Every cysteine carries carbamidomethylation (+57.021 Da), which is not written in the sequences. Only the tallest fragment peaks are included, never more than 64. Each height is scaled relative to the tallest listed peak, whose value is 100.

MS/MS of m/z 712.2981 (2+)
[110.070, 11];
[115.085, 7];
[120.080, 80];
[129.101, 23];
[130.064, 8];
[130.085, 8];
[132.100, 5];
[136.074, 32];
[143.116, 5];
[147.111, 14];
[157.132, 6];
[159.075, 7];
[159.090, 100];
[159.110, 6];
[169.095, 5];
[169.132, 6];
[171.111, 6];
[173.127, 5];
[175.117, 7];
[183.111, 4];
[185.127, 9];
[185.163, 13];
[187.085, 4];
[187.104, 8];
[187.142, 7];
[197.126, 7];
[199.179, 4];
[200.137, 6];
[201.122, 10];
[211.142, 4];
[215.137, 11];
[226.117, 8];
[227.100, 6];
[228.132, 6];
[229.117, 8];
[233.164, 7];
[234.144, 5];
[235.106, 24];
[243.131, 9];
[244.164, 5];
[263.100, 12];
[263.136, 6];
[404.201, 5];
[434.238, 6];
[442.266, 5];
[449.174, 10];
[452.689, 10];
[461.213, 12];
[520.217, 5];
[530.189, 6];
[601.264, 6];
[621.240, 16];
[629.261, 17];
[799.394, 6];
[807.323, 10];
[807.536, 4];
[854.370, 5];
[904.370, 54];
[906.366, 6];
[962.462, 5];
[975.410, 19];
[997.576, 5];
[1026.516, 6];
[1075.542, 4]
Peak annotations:
120.080	immonium F
129.101	y1-H2O
130.085	y1-NH3
147.111	y1
159.090	immonium W
169.095	internal-AP
235.106	a2
263.100	b2
449.174	b3
452.689	y7^2+
461.213	y4
520.217	b4
621.240	y5
807.323	y6
904.370	y7
975.410	y8
Peptide: DFWAPWCGPCK
Estimated confidence: high
Chemical formula: C66H86N16O16S2; Intensity explained: 54%; Cleavages seen: 7 of 10; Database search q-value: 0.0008; Peptide ends: one end was not made by the enzyme; Residues the ladder does not order: D1-F2, G8-C10

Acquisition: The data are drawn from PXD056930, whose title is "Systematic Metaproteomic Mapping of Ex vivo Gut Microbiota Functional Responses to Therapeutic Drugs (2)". Recorded for this sample: organism: human gut metagenome; material: feces (ex vivo cultured gut microbiota). The proteins were cleaved with trypsin. Fragment spectra were generated by HCD and measured on Orbitrap Exploris 480.